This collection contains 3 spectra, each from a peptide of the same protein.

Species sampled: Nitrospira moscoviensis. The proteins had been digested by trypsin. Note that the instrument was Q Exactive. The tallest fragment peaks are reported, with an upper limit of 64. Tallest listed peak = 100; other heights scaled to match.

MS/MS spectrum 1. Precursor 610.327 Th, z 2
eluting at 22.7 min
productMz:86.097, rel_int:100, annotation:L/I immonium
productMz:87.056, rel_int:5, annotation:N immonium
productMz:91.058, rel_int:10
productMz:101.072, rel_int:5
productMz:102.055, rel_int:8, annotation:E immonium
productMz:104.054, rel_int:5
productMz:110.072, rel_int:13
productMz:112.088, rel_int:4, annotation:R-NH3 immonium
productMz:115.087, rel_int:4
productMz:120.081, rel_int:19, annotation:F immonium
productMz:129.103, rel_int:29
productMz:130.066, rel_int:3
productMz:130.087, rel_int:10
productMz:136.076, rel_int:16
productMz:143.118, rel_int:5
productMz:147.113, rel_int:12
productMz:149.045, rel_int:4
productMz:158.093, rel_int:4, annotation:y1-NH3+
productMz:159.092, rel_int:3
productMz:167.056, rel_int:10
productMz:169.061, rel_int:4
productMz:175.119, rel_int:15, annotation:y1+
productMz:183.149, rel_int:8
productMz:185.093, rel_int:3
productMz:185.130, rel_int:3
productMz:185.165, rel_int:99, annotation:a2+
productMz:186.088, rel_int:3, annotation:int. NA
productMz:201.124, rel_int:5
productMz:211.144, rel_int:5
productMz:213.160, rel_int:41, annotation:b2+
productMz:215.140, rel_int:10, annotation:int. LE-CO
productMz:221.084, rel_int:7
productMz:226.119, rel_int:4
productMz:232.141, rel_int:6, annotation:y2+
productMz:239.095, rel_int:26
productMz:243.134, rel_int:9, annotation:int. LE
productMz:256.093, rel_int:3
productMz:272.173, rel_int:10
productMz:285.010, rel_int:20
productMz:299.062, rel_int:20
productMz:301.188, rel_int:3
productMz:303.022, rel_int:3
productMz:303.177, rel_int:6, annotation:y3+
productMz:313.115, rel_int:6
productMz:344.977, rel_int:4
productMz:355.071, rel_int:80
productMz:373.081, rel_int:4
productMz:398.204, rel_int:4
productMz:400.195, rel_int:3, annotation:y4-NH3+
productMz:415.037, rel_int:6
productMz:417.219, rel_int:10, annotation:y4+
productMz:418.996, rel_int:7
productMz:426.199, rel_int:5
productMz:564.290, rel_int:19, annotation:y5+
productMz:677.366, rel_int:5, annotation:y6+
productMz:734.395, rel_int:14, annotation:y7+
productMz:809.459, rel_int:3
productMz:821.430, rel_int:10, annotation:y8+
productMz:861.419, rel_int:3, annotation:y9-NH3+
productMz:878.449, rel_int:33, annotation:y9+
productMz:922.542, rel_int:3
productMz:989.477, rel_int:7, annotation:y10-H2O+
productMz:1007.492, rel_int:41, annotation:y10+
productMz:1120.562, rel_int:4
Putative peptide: VLEGSGLFNAGR
Chance of being right: 0.99

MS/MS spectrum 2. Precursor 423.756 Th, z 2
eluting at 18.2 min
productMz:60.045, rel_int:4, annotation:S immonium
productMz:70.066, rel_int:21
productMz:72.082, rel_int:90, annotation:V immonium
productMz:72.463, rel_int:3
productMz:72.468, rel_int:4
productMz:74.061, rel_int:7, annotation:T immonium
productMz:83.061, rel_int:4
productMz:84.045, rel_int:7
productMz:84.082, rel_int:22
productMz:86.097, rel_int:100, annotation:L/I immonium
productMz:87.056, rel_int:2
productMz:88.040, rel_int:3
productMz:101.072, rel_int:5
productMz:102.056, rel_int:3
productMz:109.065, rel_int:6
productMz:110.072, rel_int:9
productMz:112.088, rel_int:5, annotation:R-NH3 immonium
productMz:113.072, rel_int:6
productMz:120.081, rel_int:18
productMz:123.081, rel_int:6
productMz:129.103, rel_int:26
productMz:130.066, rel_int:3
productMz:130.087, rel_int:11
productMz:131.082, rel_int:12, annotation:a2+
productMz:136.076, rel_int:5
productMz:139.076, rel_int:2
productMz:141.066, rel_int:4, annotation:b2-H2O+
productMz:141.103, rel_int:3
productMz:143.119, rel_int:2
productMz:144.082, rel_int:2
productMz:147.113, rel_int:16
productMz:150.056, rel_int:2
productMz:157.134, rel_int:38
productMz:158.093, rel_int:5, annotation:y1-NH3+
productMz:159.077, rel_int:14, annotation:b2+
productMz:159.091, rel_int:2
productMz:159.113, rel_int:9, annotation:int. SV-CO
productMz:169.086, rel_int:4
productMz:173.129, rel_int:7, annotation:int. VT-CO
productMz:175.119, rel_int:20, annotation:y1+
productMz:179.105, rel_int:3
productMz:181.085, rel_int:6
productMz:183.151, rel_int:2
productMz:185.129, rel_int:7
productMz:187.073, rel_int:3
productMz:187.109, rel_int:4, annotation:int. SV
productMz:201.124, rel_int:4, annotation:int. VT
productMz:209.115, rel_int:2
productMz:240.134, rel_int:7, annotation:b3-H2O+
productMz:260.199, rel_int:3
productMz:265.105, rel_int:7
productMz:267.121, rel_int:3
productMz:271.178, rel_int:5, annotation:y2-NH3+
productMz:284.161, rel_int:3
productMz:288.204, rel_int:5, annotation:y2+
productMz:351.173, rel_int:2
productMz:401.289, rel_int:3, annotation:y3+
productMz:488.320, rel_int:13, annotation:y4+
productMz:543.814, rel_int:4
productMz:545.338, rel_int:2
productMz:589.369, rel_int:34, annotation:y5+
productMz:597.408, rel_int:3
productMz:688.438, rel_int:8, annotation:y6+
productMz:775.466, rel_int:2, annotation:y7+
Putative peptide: ASVTSLLR
Chance of being right: 0.99

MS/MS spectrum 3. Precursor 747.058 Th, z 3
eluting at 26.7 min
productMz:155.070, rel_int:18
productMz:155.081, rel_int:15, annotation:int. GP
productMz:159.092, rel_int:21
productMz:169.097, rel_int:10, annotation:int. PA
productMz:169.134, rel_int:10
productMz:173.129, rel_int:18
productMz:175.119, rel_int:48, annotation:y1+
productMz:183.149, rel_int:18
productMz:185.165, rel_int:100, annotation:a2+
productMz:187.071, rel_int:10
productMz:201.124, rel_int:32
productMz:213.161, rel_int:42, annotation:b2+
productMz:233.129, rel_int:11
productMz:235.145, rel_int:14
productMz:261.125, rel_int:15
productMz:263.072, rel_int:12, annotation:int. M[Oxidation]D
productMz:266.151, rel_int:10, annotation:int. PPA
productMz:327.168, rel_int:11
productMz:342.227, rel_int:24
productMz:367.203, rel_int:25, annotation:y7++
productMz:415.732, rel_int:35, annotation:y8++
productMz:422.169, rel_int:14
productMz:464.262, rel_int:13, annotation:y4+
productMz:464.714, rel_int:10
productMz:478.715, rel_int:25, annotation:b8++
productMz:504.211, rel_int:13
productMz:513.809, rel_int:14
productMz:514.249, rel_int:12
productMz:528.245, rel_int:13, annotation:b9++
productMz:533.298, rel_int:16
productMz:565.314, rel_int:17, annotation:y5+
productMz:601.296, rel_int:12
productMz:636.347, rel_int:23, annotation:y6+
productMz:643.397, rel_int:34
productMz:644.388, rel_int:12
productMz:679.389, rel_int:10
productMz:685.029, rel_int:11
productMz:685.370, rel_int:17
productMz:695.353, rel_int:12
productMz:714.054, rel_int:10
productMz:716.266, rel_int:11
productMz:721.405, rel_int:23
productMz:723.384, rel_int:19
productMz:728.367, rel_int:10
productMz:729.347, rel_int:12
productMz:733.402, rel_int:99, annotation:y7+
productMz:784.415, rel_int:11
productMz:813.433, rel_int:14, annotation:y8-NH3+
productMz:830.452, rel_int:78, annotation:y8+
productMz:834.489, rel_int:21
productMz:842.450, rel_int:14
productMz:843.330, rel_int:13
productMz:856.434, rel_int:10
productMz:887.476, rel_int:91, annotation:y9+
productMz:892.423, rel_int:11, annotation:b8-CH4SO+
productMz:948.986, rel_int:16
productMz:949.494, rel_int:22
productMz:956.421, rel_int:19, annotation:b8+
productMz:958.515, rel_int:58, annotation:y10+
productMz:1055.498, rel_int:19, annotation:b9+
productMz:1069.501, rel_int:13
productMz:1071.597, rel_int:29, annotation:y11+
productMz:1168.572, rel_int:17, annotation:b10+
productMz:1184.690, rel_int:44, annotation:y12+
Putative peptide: LVM[Oxidation]DETNHVLLAGPPATAFAR
Chance of being right: 0.99

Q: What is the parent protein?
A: Isoaspartyl peptidase (iaaA, A0A0K2GJH6).

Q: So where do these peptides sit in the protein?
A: VLEGSGLFNAGR (36-47), LVMDETNHVLLAGPPATAFAR (89-109), ASVTSLLR (128-135).

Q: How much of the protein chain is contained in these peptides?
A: The sequence coverage is 41 of 293 residues, equal to 14%.